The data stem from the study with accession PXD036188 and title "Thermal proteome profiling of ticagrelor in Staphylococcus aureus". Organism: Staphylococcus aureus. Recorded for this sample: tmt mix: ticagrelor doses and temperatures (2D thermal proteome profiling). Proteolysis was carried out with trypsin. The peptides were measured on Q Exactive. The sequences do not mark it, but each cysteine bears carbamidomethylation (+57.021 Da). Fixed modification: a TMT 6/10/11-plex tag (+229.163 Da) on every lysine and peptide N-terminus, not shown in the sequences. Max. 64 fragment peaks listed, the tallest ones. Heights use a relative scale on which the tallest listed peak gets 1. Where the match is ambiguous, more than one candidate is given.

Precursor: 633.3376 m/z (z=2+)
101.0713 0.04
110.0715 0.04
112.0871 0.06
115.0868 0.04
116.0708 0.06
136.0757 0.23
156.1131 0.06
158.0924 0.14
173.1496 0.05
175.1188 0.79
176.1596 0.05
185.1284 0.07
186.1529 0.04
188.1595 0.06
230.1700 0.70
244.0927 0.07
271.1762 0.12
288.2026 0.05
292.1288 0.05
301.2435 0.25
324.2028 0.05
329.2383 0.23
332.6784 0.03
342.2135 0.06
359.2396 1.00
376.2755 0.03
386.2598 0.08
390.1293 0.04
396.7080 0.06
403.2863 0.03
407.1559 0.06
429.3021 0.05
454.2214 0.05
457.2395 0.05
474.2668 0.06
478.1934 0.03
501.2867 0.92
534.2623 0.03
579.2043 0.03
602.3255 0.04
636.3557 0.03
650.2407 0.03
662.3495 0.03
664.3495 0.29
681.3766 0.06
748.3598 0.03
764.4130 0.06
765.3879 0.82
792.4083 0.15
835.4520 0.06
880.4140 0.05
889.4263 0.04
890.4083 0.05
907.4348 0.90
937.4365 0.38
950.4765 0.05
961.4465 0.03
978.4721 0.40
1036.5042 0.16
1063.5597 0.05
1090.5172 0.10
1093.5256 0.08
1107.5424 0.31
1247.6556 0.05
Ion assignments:
175.1188 y1+ +R
288.2026 y2+ +I
359.2396 y3+ +A
474.2668 y4+ +D
602.3255 y5+ +Q
765.3879 y6+ +Y
880.4140 y7+ +D
937.4365 y8+ +G
329.2383 b1+ +V
386.2598 b2+ +G
501.2867 b3+ +D
664.3495 b4+ +Y
792.4083 b5+ +Q
907.4348 b6+ +D
978.4721 b7+ +A
158.0924 y1-NH3+
271.1762 y2-NH3+
342.2135 y3-NH3+
457.2395 y4-NH3+
748.3598 y6-NH3+
889.4263 b6-H2O+
890.4083 b6-NH3+
961.4465 b7-NH3+
301.2435 a1+
636.3557 a4+
764.4130 a5+
950.4765 a7+
185.1284 AI internal
244.0927 QD internal
292.1288 YQ internal
407.1559 DYQ internal
478.1934 YQDA internal
101.0713 immonium Q
112.0871 immonium R-NH3
136.0757 immonium Y
230.1700 tag ion
Suggested sequence: VGDYQDAIR
Est. probability: 0.99
Lower-ranked matches: none found
Modified residues: only the fixed ones
Theoretical neutral mass: 1264.6615 Da
Error: -0.6 ppm
Intensity explained: 83%
Bonds covered: 8 of 8
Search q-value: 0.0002
Precursor neutral mass: 1264.661 Da